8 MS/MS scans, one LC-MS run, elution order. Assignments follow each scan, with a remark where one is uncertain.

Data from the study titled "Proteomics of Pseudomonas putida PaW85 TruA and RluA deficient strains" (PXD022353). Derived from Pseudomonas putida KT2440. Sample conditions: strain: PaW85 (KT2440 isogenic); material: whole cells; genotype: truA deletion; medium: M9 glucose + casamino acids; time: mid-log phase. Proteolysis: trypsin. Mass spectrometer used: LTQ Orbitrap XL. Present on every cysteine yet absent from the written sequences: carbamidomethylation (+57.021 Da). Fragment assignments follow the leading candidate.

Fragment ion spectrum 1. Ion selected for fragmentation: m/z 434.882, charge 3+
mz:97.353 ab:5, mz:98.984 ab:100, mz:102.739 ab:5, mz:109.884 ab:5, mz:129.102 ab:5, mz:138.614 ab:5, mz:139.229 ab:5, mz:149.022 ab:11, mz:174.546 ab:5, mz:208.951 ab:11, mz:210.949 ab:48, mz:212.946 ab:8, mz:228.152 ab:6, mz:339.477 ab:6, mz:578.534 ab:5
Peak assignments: none
Assignment: no peptide assigned

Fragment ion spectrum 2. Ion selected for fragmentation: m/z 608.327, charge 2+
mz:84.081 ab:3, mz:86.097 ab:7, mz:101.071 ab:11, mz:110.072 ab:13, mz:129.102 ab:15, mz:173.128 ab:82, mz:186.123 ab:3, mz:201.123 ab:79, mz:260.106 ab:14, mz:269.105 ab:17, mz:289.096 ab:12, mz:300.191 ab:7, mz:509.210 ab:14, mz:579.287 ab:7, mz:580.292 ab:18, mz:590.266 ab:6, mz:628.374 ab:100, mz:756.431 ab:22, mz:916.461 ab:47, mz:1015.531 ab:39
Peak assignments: 628.374 y6 | 756.431 y7 | 916.461 y8 | 1015.531 y9 | 201.123 b2 | 300.191 b3 | 173.128 a2 | 260.106 internal VC | 289.096 internal CQ | 101.071 imm Q
Assignment: TVVCQPGVVTR
ID confidence: probable, 85%
Chemical formula: C51H90N16O16S
Bonds covered: 4 of 10
Species: Pseudomonas putida
Residues the ladder does not order: T1-V2, P6-R11

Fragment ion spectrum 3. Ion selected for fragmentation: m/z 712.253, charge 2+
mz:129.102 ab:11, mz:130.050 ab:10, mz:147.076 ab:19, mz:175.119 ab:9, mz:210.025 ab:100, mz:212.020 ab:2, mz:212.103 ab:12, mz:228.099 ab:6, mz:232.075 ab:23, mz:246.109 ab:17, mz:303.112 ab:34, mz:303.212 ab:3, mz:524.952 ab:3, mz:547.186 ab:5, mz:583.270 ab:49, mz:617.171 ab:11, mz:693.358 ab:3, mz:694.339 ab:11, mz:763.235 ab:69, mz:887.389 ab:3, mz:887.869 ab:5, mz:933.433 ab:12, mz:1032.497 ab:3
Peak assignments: none
Assignment: no confident match

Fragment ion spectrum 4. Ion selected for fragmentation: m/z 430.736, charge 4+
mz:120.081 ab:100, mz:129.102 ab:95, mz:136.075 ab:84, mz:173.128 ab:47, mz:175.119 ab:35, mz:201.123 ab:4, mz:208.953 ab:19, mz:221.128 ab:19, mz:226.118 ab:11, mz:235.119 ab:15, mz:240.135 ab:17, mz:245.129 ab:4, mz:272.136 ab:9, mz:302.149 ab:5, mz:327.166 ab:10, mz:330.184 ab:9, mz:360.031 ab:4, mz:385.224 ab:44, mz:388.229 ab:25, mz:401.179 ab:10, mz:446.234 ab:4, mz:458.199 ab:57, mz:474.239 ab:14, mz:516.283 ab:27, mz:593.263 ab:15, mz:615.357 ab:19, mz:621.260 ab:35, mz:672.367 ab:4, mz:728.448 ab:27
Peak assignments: 175.119 y1 | 516.283 y4 | 615.357 y5 | 385.224 b3 | 272.136 y2-17 | 240.135 b2-17 | 120.081 b2-18^2
Assignment: KQQLPSGHQTVINNR
ID confidence: probable, 90%
Chemical formula: C72H122N26O23
Bonds covered: 4 of 14
Species: Pseudomonas putida
Residues the ladder does not order: K1-Q3, L4-T10, I12-N14
Another precursor seems to contribute: RDEGYIEKLVQVNR (4+, m/z 430.49): 388.229 y3 | 401.179 b3 | 458.199 b4 | 621.260 b5

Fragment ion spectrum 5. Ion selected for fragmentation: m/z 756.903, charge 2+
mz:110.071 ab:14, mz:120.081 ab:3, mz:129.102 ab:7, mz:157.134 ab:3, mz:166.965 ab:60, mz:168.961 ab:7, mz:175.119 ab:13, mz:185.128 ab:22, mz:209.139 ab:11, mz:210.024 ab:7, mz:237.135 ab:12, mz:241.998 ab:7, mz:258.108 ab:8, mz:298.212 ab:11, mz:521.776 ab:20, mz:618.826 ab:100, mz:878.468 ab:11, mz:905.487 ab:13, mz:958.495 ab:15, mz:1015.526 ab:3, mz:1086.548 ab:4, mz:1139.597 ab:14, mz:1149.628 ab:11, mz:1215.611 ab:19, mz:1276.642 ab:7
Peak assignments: 175.119 y1 | 958.495 y9 | 1086.548 y10 | 1215.611 y11 | 185.128 b2 | 298.212 b3 | 157.134 a2 | 258.108 internal AEG
Assignment: LAIEQGQLDLAEGR
ID confidence: likely, 65%
Competing matches: IAIEQGQLDLAEGR, unlikely, 20%
The sequence fits with Ile and with Leu.

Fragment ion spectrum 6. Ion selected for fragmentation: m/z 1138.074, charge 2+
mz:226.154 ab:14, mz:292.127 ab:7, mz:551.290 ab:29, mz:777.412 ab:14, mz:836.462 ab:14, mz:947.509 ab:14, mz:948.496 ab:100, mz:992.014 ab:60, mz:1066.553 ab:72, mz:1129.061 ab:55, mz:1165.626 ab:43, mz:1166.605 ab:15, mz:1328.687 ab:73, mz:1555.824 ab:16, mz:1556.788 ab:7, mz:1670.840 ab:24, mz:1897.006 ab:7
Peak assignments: none
Assignment: unknown

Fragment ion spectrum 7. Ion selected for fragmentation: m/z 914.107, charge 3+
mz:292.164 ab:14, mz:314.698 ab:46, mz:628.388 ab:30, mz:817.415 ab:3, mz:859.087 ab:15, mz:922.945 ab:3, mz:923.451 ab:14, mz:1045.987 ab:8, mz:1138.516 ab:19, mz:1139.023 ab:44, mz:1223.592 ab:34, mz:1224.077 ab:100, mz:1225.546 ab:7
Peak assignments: none
Assignment: unidentified

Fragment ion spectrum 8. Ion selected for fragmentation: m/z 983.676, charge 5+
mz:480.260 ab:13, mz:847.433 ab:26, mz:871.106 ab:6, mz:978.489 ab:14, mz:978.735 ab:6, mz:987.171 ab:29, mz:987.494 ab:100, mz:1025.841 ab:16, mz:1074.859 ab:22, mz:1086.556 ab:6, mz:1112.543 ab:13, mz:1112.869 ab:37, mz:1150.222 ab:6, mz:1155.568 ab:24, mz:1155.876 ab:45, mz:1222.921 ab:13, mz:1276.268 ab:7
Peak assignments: none
Assignment: unassigned